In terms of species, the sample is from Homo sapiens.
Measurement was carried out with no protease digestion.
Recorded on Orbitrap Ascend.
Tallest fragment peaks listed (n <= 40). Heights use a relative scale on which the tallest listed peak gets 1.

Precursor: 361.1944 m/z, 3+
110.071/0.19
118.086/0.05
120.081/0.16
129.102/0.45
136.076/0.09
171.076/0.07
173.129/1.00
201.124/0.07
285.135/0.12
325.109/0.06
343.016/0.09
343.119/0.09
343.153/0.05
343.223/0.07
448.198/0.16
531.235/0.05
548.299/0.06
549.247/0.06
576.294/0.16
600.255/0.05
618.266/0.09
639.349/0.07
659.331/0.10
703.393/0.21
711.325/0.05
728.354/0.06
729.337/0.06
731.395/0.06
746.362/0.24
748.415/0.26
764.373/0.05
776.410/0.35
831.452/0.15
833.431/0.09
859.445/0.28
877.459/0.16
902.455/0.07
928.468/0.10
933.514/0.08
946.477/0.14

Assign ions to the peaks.
118.086: y1 +V, 201.124: b2 +SL, 639.349: b5 +KYF, 776.410: b6 +H, 877.459: b7 +T, 859.445: b7-H2O, 946.477: b8-H2O, 173.129: a2, 748.415: a6, 285.135: FH internal, 448.198: YFH internal, 549.247: YFHT internal, 576.294: KYFH internal, 110.071: Imm-H, 120.081: Imm-F, 136.076: Imm-Y

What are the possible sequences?
SLKYFHTSV [99%]

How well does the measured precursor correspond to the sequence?
The error is +0.9 ppm relative to the theoretical m/z of 361.1941.

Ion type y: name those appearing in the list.
y1.